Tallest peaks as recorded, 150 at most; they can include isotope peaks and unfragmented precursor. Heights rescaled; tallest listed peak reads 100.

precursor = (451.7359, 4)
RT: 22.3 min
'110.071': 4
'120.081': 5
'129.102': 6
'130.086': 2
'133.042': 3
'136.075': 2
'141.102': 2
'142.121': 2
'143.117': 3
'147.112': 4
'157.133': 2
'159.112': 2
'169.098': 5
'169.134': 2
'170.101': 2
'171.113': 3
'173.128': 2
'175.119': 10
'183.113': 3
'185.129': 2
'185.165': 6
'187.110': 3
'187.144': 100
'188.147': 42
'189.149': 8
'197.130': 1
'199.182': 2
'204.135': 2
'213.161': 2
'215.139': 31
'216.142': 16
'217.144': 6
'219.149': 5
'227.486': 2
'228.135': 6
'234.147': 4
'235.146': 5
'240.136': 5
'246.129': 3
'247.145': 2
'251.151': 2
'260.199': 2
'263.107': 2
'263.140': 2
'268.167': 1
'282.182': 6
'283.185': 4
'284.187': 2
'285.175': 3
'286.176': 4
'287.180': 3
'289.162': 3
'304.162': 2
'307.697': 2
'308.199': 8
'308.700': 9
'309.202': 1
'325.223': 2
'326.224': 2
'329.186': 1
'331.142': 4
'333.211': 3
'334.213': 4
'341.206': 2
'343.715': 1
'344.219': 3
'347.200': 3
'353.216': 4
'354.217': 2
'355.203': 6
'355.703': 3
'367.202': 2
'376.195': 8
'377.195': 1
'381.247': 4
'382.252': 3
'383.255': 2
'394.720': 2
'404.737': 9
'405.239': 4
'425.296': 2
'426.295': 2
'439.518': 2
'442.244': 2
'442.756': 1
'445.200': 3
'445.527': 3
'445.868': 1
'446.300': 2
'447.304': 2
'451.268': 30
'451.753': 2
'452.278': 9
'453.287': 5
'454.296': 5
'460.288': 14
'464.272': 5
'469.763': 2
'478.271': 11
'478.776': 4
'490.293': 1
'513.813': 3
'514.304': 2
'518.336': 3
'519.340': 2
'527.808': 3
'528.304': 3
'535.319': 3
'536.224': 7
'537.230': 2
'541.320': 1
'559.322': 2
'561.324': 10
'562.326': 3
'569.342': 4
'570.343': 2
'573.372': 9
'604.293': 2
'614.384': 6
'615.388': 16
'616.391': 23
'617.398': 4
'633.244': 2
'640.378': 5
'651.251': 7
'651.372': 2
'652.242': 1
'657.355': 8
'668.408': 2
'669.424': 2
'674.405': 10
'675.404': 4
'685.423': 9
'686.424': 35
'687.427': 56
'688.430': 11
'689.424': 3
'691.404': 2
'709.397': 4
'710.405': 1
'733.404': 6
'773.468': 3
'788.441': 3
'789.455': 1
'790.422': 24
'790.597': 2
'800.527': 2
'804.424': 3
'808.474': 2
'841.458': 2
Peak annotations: 175.119 -> y1; 289.162 -> y2; 376.195 -> y3; 536.224 -> y4; 651.251 -> y5; 709.397 -> b7; 355.203 -> b7(2+); 808.474 -> b8; 404.737 -> b8(2+); 478.271 -> b9(2+); 527.808 -> b10(2+); 633.244 -> y5-18; 282.182 -> b3-17; 141.102 -> b3-18(2+); 353.216 -> b4-17; 469.763 -> b9-17(2+); 110.071 -> imm H; 120.081 -> imm F; 133.042 -> imm C(cam); 355.703 -> b7(2+) isotope; 377.195 -> y3 isotope; 405.239 -> b8(2+) isotope; 478.776 -> b9(2+) isotope; 537.230 -> y4 isotope; 710.405 -> b7 isotope
Best candidate: KLGATTHVFVVDC[+57.0215]SNR - strong
Mods: carbamidomethylation on C13 | Share of listed intensity explained: 13% | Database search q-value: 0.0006 | From protein: 17beta-estradiol 17-dehydrogenase (HSD17B13, Q29RS1) | Organism: Bos taurus | Neutral mass: 1802.914 Da | Order not fixed by the main ion series: K1-H7
Likely co-fragmented peptide: TIAPALVSK, 2+, precursor 450.28. Ions: 147.112 -> y1; 215.139 -> b2; 234.147 -> y2; 286.176 -> b3; 333.211 -> y3; 446.300 -> y4; 614.384 -> y6; 685.423 -> y7

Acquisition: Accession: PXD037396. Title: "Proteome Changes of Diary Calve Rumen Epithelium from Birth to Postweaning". Organism: Bos taurus. Protease: trypsin. Instrument: Q Exactive HF (fragmentation by HCD).